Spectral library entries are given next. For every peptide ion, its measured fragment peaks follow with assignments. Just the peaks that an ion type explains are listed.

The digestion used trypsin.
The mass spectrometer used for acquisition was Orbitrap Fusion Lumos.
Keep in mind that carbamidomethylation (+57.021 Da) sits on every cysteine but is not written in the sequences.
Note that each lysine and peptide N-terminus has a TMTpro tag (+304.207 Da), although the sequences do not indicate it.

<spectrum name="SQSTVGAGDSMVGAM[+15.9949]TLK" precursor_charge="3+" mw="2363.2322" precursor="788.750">
<MZ>305.215 451.320 564.404 648.420 665.454 807.451 812.485 864.475 876.547 935.509 940.549 1194.595</MZ>
<rel_int>241 1000 479 162 307 549 156 280 282 227 282 160</rel_int>
<ion>"intact tag" "y1" "y2" "y3-NH3" "y3" "b5" "y4" "b6" "y6-CH4SO" "b7" "y6" "b10"</ion>
</spectrum>
How sure: near certain

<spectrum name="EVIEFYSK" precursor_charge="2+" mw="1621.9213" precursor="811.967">
<MZ>305.214 406.263 434.258 451.320 505.330 533.326 538.353 618.416 646.410 701.415 747.461 775.453 802.967 848.484 894.529 922.521 977.526 1057.593 1085.586 1090.610 1172.615 1189.677</MZ>
<rel_int>236 132 1000 550 177 792 625 120 675 483 102 942 138 495 138 716 514 112 388 322 174 221</rel_int>
<ion>"intact tag" "a1" "b1" "y1" "a2" "b2" "y2" "a3" "b3" "y3" "a4" "b4" "prec-H2O++" "y4" "a5" "b5" "y5" "a6" "b6" "y6" "b7" "y7"</ion>
</spectrum>
How sure: near certain